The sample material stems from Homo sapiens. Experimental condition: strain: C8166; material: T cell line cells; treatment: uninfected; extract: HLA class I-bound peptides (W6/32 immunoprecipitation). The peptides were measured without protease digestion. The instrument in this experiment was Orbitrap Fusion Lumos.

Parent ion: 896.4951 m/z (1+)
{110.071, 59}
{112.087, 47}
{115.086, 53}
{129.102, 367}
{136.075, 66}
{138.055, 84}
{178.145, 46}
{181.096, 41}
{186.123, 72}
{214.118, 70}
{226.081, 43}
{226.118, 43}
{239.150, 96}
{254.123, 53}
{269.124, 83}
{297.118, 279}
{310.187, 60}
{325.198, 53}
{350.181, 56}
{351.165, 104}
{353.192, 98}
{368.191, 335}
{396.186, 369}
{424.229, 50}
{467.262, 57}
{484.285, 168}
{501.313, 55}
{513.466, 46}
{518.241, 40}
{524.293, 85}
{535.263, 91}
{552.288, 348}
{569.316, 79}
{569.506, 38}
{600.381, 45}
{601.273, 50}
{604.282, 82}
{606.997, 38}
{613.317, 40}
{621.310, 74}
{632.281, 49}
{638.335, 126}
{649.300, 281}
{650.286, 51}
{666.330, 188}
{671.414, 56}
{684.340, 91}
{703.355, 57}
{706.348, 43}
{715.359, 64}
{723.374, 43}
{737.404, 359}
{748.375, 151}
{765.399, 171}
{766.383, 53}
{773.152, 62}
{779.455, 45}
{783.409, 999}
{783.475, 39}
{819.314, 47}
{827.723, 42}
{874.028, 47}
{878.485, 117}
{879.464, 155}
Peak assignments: y4+ = 501.313; y5+ = 600.381; y6+ = 671.414; b2+ = 226.081; b3+ = 297.118; b4+ = 396.186; b5+ = 552.288; b6+ = 666.330; b7+ = 765.399; y4-NH3+ = 484.285; b5-NH3+ = 535.263; b6-NH3+ = 649.300; b7-NH3+ = 748.375; a3+ = 269.124; a4+ = 368.191; a5+ = 524.293; a6+ = 638.335; a7+ = 737.404; p-H2O+ = 878.485; p-NH3+ = 879.464; imm(R-NH3) = 112.087
Top hit: [Gln->pyro-Glu]-QNAVRNVL [0.99]
Calculated monoisotopic mass: 895.4876 Da
Share of listed intensity explained: 49%
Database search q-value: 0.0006
Protein match: Cleavage and polyadenylation specificity factor subunit 1 (CPSF1, Q10570)
Organism: Homo sapiens
Measured neutral mass: 895.488 Da
Order not fixed by the main ion series: Q1-N2